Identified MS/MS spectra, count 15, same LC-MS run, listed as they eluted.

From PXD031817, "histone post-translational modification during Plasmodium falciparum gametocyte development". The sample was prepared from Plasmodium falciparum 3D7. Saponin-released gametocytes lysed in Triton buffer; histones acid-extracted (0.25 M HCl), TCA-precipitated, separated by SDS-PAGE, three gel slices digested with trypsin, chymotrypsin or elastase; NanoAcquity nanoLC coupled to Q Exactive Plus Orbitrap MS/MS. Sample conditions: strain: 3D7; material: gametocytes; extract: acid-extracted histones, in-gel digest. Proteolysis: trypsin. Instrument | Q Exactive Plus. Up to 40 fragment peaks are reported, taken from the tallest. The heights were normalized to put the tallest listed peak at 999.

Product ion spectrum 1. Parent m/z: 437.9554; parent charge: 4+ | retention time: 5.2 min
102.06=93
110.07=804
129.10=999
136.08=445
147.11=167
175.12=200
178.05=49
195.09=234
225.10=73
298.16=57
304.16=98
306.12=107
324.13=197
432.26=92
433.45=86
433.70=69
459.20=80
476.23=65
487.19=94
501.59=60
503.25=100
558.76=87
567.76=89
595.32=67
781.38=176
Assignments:
y1 +R 175.12
y2 +E 304.16
y3 +K 432.26
y4 +Y 595.32
y4++ 298.16
y6 +GE 781.38
y8++ +SH 503.25
y9++ +E 567.76
b2 +HG 195.09
b3 +E 324.13
b4 +Y 487.19
y9-H2O++ 558.76
b3-H2O 306.12
a4 459.20
p-H2O++++ 433.45
p-NH3++++ 433.70
int SH 225.10
imm. E 102.06
imm. H 110.07
imm. Y 136.08
Possible sequences:
#1 HGEYKESHGEYKER (99%)
Formula: C75H109N23O26 | Theoretical neutral mass: 1747.7914 Da | Intensity explained: 71% | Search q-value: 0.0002 | Source protein: RAVE complex protein Rav1 C-terminal domain-containing protein (PF3D7_0804500, A0A143ZZV5)

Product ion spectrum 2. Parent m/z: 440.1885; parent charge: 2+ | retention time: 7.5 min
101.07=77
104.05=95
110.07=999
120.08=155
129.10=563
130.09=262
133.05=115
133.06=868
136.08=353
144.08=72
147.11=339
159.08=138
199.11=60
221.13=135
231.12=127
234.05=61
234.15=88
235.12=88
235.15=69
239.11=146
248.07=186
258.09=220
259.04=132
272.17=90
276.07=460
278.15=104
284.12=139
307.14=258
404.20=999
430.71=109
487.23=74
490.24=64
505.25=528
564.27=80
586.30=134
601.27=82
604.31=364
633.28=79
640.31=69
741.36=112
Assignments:
y1 +K 147.11
y2 +C(cam) 307.14
y3 +P 404.20
y4 +T 505.25
y5 +V 604.31
b2 +DC(cam) 276.07
y1-H2O 129.10
y1-NH3 130.09
y4-H2O 487.23
y5-H2O 586.30
a2 248.07
Possible sequences:
#1 DC(cam)VTPC(cam)K (99%)
Formula: C34H58N10O13S2 | Theoretical neutral mass: 878.3626 Da | Intensity explained: 46% | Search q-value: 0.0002 | Source protein: LCCL/lectin adhesive-like protein 1 (PF3D7_1407000, Q8IM24)

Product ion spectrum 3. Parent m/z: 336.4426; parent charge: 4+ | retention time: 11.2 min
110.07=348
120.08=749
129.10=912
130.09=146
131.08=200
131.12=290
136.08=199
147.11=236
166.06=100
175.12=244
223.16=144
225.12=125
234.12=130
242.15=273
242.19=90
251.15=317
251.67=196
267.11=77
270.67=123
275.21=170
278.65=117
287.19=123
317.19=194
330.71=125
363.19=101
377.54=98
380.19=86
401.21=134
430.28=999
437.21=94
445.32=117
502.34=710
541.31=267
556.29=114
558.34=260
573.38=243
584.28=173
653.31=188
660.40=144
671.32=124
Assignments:
y1 +K 147.11
y2 +K 275.21
y4++ +GL 223.16
y5 +G 502.34
y5++ 251.67
y6 +A 573.38
y6++ 287.19
y7 +S 660.40
y7++ 330.71
y11+++ 377.54
y1-H2O 129.10
y1-NH3 130.09
int LHE 380.19
int LHEG 437.21
imm. H 110.07
imm. F 120.08
Possible sequences:
#1 VLHEGFSAGGLKK (99%)
Formula: C61H99N17O17 | Theoretical neutral mass: 1341.7405 Da | Intensity explained: 48% | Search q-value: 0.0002 | Source protein: LCCL/lectin adhesive-like protein 1 (PF3D7_1407000, Q8IM24)

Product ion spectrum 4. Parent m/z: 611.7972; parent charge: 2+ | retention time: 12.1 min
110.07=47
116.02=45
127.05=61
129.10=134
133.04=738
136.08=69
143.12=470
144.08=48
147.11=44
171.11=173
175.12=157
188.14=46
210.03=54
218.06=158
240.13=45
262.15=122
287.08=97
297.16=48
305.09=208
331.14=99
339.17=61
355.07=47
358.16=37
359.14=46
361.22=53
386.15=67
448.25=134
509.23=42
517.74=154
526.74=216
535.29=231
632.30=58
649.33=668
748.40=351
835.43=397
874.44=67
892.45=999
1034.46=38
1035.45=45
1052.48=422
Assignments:
y1 +R 175.12
y2 +S 262.15
y3 +V 361.22
y4 +S 448.25
y5 +S 535.29
y6 +N 649.33
y7 +V 748.40
y8 +S 835.43
y9 +G 892.45
y10 +C(cam) 1052.48
y10++ 526.74
b2 +GL 171.11
b3 +C(cam) 331.14
y6-NH3 632.30
y9-H2O 874.44
y10-H2O 1034.46
y10-NH3 1035.45
y10-H2O++ 517.74
a2 143.12
int C(cam)G 218.06
int C(cam)GS-H2O 287.08
int C(cam)GS 305.09
imm. C(cam) 133.04
Possible sequences:
#1 GLC(cam)GSVNSSVSR (99%)
Formula: C47H83N17O19S | Theoretical neutral mass: 1221.5772 Da | Intensity explained: 87% | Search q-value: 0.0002 | Source protein: ATP synthase subunit gamma (PF3D7_1311300, Q8I6T7)

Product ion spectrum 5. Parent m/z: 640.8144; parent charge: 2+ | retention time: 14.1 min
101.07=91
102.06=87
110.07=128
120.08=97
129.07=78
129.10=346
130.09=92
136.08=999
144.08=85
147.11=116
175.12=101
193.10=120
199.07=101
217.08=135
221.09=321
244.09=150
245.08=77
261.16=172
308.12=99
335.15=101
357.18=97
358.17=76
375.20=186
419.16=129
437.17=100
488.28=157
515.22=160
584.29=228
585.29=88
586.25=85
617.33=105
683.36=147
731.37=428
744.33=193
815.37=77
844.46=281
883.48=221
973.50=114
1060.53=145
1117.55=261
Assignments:
y1 +K 147.11
y2 +N 261.16
y3 +N 375.20
y4 +L 488.28
y5 +E 617.33
y6 +N 731.37
y7 +I 844.46
y8 +E 973.50
y9 +S 1060.53
y10 +G 1117.55
b2 +YG 221.09
b3 +S 308.12
b4 +E 437.17
y1-H2O 129.10
y1-NH3 130.09
y3-NH3 358.17
b4-H2O 419.16
a2 193.10
int SE-H2O 199.07
int SE 217.08
int NE 244.09
int EIN 357.18
imm. E 102.06
imm. Y 136.08
Possible sequences:
#1 YGSEINELNNK (90%)
Formula: C54H85N15O21 | Theoretical neutral mass: 1279.6044 Da | Intensity explained: 71% | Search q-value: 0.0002 | Source protein: Structural maintenance of chromosomes protein 3 homolog (PFD0685c, Q8I1U7)
Likely interfering peptide: RQDDATGAGQDSENEVSLVSGHQR (4+), giving y1 175.12, b4 515.22, y5 584.29, y6 683.36, b7 744.33, b8 815.37, y8 883.48

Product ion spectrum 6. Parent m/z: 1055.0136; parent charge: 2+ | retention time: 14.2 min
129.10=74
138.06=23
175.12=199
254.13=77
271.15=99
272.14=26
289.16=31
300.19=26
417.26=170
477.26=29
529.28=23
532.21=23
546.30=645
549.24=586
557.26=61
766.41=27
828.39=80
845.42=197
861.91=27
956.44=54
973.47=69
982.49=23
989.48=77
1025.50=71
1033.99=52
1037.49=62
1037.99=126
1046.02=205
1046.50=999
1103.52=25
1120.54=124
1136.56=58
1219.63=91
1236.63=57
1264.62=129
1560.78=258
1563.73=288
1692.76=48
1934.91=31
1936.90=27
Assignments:
y1 +R 175.12
y2 +N 289.16
y3 +K 417.26
y4 +E 546.30
y7 +PSD 845.42
y8 +Q 973.47
y9 +F 1120.54
y10 +V 1219.63
y13 +NNL 1560.78
b2 +NR 271.15
b4 +YD 549.24
b8 989.48
b9 +F 1136.56
b10 +Q 1264.62
b13 +PSD 1563.73
b14 +E 1692.76
b16 +KN 1934.91
y2-NH3 272.14
y4-NH3 529.28
y7-NH3 828.39
y8-NH3 956.44
y9-NH3 1103.52
b2-NH3 254.13
b4-NH3 532.21
p-H2O++ 1046.02
p-NH3++ 1046.50
int PSDEK 557.26
Possible sequences:
#1 NRYDNNLVFQPSDEKNR (99%)
Formula: C89H137N29O31 | Theoretical neutral mass: 2108.0035 Da | Intensity explained: 88% | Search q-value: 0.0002 | Source protein: Uncharacterized protein (PF3D7_0608600, C6KST4)

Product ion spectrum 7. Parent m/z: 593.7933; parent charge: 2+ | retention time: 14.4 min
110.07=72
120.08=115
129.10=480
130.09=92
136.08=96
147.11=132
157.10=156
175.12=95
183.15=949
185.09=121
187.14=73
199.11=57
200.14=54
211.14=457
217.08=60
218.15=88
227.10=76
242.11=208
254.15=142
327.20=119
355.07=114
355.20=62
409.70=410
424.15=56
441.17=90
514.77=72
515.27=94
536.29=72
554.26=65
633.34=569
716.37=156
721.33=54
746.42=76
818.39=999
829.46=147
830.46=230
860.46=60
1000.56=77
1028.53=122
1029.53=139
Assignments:
y1 +R 175.12
y4 +PTY 536.29
y5 +P 633.34
y6 +L 746.42
y7 +N 860.46
b4 441.17
b5 +L 554.26
b4-NH3 424.15
a2 185.09
imm. Y 136.08
Possible sequences:
#1 DPNNLPPTYR (90%)
Formula: C52H79N15O17 | Theoretical neutral mass: 1185.5778 Da | Intensity explained: 18% | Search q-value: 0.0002 | Source protein: Osmiophilic body protein G377 (PF3D7_1250100, Q8I4T3)
Likely interfering peptide: SPGIISQASAPR (2+), giving b3 242.11, b4 355.20, y7 716.37, y8 829.46

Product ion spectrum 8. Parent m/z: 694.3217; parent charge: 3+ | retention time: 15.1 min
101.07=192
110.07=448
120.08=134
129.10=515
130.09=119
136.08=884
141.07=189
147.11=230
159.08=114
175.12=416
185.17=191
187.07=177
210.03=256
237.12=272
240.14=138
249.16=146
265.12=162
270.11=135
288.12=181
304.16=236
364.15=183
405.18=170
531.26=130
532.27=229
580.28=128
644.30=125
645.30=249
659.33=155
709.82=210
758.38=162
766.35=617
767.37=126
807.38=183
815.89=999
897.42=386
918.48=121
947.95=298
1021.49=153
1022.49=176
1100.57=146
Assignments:
y1 +R 175.12
y2 +E 304.16
y4 +VE 532.27
y10++ 645.30
y11++ +E 709.82
y12++ +L 766.35
y13++ +V 815.89
y14++ +Y 897.42
y15++ +T 947.95
b2 +AD 187.07
b3 +T 288.12
y13-NH3++ 807.38
b3-H2O 270.11
a2 159.08
int TY-CO 237.12
int TY 265.12
imm. Y 136.08
Possible sequences:
#1 ADTYVLERDENNEVEER (99%)
Formula: C85H133N25O36 | Theoretical neutral mass: 2079.9345 Da | Intensity explained: 57% | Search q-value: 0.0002 | Source protein: U5 small nuclear ribonucleoprotein 40 kDa protein, putative (PF3D7_0822800, C0H4X1)

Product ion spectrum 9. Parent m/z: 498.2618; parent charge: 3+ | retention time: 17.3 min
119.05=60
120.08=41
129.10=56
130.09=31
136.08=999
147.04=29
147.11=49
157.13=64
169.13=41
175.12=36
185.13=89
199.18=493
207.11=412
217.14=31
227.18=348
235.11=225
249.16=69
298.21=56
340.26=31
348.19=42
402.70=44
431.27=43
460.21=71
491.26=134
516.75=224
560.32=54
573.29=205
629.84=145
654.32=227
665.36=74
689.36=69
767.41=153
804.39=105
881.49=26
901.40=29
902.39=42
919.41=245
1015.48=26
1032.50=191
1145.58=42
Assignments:
y1 +K 147.11
y3 +RQ 431.27
y4 +E 560.32
y5 +E 689.36
y6 +D 804.39
y6++ 402.70
y7 +D 919.41
y7++ 460.21
y8 +L 1032.50
y8++ 516.75
y9 +L 1145.58
y9++ 573.29
y10++ +L 629.84
y11++ +A 665.36
b2 +YA 235.11
b3 +L 348.19
y1-H2O 129.10
y1-NH3 130.09
y7-H2O 901.40
y7-NH3 902.39
y8-NH3 1015.48
a2 207.11
int AL-CO 157.13
int AL 185.13
int LL-CO 199.18
int LL 227.18
int ALL 298.21
int LLL 340.26
imm. Y 136.08
Possible sequences:
#1 YALLLDDEERQK (99%)
Formula: C65H105N17O23 | Theoretical neutral mass: 1491.7569 Da | Intensity explained: 84% | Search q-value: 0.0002 | Source protein: Gametocyte surface protein P230 (PFS230, P68874)

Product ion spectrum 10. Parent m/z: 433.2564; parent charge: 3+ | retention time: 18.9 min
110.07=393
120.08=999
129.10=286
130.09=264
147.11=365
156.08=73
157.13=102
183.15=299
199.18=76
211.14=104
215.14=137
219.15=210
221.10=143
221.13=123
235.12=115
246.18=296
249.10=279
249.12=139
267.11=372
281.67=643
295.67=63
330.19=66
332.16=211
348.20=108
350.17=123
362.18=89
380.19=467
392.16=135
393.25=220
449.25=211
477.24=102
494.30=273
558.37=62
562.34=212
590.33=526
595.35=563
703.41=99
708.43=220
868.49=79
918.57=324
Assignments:
y1 +K 147.11
y2 +V 246.18
y3 +F 393.25
y4 +T 494.30
y5 +T 595.35
y6 +I 708.43
y8 +PI 918.57
b3 +LEH 380.19
b4 +P 477.24
b5 +I 590.33
b5++ 295.67
b6 +I 703.41
y1-H2O 129.10
y1-NH3 130.09
b3-H2O 362.18
a2 215.14
a4 449.25
a5 562.34
int PI-CO 183.15
int PI 211.14
int TF-CO 221.13
int HP 235.12
int EH-H2O 249.10
int TF 249.12
int EH 267.11
int TTF-H2O 332.16
int HPI 348.20
int TTF 350.17
imm. H 110.07
imm. F 120.08
Possible sequences:
#1 LEHPIITTFVK (99%)
Formula: C62H100N14O16 | Theoretical neutral mass: 1296.7442 Da | Intensity explained: 83% | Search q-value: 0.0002 | Source protein: LCCL domain-containing protein (PF3D7_0109100, Q8I252)

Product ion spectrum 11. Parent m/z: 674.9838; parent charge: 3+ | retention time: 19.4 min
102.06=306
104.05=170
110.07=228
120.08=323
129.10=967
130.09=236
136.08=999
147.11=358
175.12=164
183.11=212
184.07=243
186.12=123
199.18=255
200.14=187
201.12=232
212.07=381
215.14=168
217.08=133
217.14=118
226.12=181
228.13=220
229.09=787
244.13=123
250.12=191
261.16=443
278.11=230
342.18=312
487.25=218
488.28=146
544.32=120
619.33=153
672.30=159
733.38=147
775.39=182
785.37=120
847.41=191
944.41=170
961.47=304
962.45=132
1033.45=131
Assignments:
y1 +K 147.11
y2 +N 261.16
y4 +NI 488.28
y5 +M 619.33
y6 +N 733.38
y7 +N 847.41
y8 +N 961.47
b2 +NN 229.09
b3 +I 342.18
b6 +TDN 672.30
b7 +L 785.37
y1-H2O 129.10
y1-NH3 130.09
y2-NH3 244.13
b2-NH3 212.07
int NI-CO 200.14
int IT 215.14
int TD 217.08
int NI 228.13
int NY-CO 250.12
int NY 278.11
imm. M 104.05
imm. Y 136.08
Possible sequences:
#1 NNITDNLNYNNNMNINK (99%)
Formula: C82H131N27O31S | Theoretical neutral mass: 2021.9225 Da | Intensity explained: 68% | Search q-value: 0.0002 | Source protein: Trailer hitch homolog, putative (PF3D7_1474900, Q8IK89)

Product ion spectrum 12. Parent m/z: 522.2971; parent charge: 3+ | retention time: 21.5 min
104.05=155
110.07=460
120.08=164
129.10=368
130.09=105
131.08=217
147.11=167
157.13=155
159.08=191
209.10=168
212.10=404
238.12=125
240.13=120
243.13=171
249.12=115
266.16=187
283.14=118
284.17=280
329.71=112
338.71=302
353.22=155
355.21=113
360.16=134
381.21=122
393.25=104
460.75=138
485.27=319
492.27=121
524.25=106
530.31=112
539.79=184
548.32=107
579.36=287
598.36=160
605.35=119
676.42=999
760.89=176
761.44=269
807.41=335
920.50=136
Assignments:
y1 +K 147.11
y2 +H 284.17
y5 +PVV 579.36
y6 +P 676.42
y6++ 338.71
y1-H2O 129.10
y1-NH3 130.09
y2-H2O 266.16
b4-H2O 381.21
a2 159.08
int PPVV 393.25
int PPVVH 530.31
imm. H 110.07
imm. F 120.08
Possible sequences:
#1 EGVIEFTLPPVVHK (90%)
Formula: C74H117N17O20 | Theoretical neutral mass: 1563.8661 Da | Intensity explained: 46% | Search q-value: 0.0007 | Source protein: Gametocyte surface protein P230 (PFS230, P68874)
Likely interfering peptide: KVADALTNAVAHVDDMPNALSALSDLHAHK (6+), giving y3 355.21, b5 485.27, y4 492.27, b6 598.36, y5 605.35, y7 807.41, y8 920.50

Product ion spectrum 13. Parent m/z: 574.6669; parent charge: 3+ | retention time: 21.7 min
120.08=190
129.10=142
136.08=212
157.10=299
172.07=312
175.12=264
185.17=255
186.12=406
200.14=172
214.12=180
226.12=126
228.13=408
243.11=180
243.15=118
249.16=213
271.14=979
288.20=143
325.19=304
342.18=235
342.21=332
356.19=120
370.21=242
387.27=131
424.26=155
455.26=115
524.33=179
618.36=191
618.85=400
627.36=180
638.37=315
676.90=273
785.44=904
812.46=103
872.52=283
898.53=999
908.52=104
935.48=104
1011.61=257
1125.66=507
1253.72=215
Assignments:
y1 +R 175.12
y2 +I 288.20
y3 +V 387.27
y4 +H 524.33
y5 +N 638.37
y6 +F 785.44
y7 +I 898.53
y8 +I 1011.61
y9 +N 1125.66
y10 +Q 1253.72
y10++ 627.36
y11++ +V 676.90
b2 +VG 157.10
b3 +N 271.14
b4 +V 370.21
y10-NH3++ 618.85
a2 129.10
a3 243.15
a4 342.21
int GN 172.07
int NV-CO 186.12
int VQ-CO 200.14
int NV 214.12
int VQ 228.13
int QN 243.11
int VQN 342.18
int QNI 356.19
int VQNI 455.26
imm. F 120.08
Possible sequences:
#1 VGNVVQNIIFNHVIR (99%)
Formula: C78H128N24O20 | Theoretical neutral mass: 1720.9737 Da | Intensity explained: 82% | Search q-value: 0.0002 | Source protein: LCCL domain-containing protein (PF3D7_1455800, Q8IKS0)

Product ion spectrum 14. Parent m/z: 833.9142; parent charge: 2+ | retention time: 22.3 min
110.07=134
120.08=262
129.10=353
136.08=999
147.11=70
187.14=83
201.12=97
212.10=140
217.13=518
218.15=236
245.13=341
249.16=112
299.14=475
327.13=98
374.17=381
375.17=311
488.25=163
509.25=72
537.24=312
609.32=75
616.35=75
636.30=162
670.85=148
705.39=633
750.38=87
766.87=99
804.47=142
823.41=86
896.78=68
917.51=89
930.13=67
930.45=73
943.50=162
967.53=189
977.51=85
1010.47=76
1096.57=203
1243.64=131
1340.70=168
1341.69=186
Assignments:
y2 +KA 218.15
y6 705.39
y7 +V 804.47
y8 +Y 967.53
y9 +E 1096.57
y10 +F 1243.64
y11 +P 1340.70
y11++ 670.85
b2 +YY 327.13
y2-NH3 201.12
a2 299.14
int PN 212.10
int PF-CO 217.13
int PF 245.13
int PFE 374.17
int PNY 375.17
int PNYI 488.25
int YPFE 537.24
int PNYIK 616.35
int PFEYV 636.30
imm. F 120.08
imm. Y 136.08
y11 isotope 1341.69
Possible sequences:
#1 YYPFEYVPNYIKA (99%)
Formula: C84H111N15O21 | Theoretical neutral mass: 1665.8079 Da | Intensity explained: 78% | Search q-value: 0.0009 | Source protein: Serine/threonine protein phosphatase CPPED1, putative (PF3D7_1403900, Q8IM55)

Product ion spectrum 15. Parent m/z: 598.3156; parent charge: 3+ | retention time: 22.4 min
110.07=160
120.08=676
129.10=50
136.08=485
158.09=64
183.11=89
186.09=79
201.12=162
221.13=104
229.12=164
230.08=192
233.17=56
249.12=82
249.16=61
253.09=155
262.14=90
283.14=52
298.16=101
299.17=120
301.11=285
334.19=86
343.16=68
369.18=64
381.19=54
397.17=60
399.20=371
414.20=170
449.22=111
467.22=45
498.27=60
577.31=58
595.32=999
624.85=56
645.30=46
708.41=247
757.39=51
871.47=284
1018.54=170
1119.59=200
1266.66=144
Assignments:
y2 +DK 262.14
y3 +H 399.20
y4 +V 498.27
y5 +P 595.32
y5++ 298.16
y6 +L 708.41
y7 +Y 871.47
y8 +F 1018.54
y9 +T 1119.59
y10 +F 1266.66
b2 +ID 229.12
b3 +N 343.16
b4 +A 414.20
y1-H2O 129.10
y3-H2O 381.19
y5-H2O 577.31
b4-NH3 397.17
b7-H2O 757.39
a2 201.12
int NA-CO 158.09
int NA 186.09
int FT-CO 221.13
int DN 230.08
int FT 249.12
int HD 253.09
int NAL 299.17
int DNA 301.11
int PVH 334.19
int PVHD 449.22
imm. H 110.07
imm. F 120.08
imm. Y 136.08
Possible sequences:
#1 IDNALFTFYLPVHDK (99%)
Formula: C86H125N19O23 | Theoretical neutral mass: 1791.9196 Da | Intensity explained: 93% | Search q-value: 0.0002 | Source protein: Plasmepsin IV (PMIV, Q8IM16)